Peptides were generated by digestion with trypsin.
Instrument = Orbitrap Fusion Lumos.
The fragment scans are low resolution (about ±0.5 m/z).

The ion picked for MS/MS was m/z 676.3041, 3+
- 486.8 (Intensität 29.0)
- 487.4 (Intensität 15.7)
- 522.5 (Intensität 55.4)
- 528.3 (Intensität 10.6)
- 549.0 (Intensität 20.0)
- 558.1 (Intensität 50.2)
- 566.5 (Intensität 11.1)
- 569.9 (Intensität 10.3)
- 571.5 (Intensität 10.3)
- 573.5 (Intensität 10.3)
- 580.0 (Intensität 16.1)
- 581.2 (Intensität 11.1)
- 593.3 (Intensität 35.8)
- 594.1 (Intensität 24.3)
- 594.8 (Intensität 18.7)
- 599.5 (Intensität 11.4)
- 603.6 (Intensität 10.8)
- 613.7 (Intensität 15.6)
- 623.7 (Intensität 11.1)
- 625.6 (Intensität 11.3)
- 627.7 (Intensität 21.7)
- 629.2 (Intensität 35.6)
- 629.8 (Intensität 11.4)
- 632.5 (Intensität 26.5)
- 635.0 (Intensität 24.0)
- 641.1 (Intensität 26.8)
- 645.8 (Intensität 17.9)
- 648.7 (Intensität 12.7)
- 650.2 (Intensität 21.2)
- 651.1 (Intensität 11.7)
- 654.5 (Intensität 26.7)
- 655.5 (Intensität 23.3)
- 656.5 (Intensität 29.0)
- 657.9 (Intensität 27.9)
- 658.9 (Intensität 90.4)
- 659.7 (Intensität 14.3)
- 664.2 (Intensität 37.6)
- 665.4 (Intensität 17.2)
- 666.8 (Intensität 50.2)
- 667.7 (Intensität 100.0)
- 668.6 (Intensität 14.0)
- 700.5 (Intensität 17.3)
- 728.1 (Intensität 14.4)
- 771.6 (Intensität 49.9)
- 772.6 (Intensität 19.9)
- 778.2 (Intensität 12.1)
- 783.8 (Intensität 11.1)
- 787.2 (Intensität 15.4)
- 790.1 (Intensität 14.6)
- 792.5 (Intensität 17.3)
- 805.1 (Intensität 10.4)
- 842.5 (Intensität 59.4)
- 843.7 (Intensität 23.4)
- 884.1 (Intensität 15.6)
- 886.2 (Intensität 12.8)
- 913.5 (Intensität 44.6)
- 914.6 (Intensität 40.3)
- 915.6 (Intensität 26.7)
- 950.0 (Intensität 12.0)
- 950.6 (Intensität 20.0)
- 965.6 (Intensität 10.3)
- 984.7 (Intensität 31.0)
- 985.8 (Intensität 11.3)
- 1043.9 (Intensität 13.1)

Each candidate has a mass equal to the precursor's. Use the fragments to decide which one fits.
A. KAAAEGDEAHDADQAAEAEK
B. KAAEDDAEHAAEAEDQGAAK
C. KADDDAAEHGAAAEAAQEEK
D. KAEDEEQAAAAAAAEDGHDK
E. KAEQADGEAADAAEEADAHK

Best fit: D

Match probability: 99%
Assigned peaks: 842.5 is y8, 522.5 is b10++, 558.1 is b11++, 771.6 is y7, 913.5 is y9, 593.3 is b12++, 629.2 is b13++, 984.7 is y10, 843.7 is y8 isotope, 772.6 is y7 isotope, 700.5 is y6, 792.5 is y16++, 728.1 is y15++, 950.0 is y19++, 599.5 is y13++, 985.8 is y10 isotope, 528.3 is y11++, 573.5 is b5, 571.5 is y5